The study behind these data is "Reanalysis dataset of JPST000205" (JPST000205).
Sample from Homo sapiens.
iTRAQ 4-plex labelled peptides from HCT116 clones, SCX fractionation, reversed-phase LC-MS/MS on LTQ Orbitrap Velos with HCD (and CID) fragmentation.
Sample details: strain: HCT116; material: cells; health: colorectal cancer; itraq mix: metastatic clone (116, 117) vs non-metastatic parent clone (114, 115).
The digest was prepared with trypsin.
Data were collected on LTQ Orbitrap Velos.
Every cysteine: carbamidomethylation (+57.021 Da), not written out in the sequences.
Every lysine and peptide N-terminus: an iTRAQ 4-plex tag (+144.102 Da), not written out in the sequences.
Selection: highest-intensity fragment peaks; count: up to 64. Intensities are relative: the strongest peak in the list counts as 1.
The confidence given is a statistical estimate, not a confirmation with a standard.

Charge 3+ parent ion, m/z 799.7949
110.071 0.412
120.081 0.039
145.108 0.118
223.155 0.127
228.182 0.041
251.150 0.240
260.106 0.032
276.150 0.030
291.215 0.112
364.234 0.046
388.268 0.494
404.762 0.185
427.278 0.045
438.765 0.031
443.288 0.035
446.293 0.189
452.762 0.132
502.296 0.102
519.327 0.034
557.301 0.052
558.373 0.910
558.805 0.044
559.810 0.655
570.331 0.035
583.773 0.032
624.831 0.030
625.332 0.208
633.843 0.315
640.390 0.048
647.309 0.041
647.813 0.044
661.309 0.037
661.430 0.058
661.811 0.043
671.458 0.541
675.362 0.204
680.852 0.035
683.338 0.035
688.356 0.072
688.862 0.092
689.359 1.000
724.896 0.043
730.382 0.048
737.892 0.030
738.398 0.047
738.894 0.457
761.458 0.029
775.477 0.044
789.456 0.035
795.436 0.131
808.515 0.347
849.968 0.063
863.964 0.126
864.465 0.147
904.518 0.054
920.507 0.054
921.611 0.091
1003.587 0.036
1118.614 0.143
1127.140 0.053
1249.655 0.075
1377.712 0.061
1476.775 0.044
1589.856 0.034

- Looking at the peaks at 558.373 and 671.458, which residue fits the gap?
  Difference 113.085, in line with leucine or isoleucine (L/I) (residue mass 113.084).

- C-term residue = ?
  Lysine (K)

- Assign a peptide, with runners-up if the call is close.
    MIKNEVDMQVLHLLGPK [99%]

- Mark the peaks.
  291.215: y1 | 388.268: y2 | 558.373: y4 | 671.458: y5 | 808.515: y6 | 404.762: y6 2+ | 640.390: y10 2+ | 276.150: b1 | 661.430: b3 | 775.477: b4 | 904.518: b5 | 452.762: b5 2+ | 1003.587: b6 | 502.296: b6 2+ | 1118.614: b7 | 559.810: b7 2+ | 1249.655: b8 | 625.332: b8 2+ | 1377.712: b9 | 689.359: b9 2+ | 1476.775: b10 | 738.894: b10 2+ | 1589.856: b11 | 795.436: b11 2+ | 863.964: b12 2+ | 920.507: b13 2+ | 427.278: y3-H2O | 680.852: b9-NH3 2+ | 730.382: b10-NH3 2+ | 223.155: int. LH-CO | 251.150: int. LH | 260.106: int. MQ | 364.234: int. LHL | 110.071: H immonium | 145.108: whole tag | 864.465: b12 2+ M+1

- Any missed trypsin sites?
  1, namely after K3.

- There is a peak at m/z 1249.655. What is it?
  The ion at m/z 1249.655 is b8, corresponding to the first 8 residues (MIKNEVDM), charge 1+.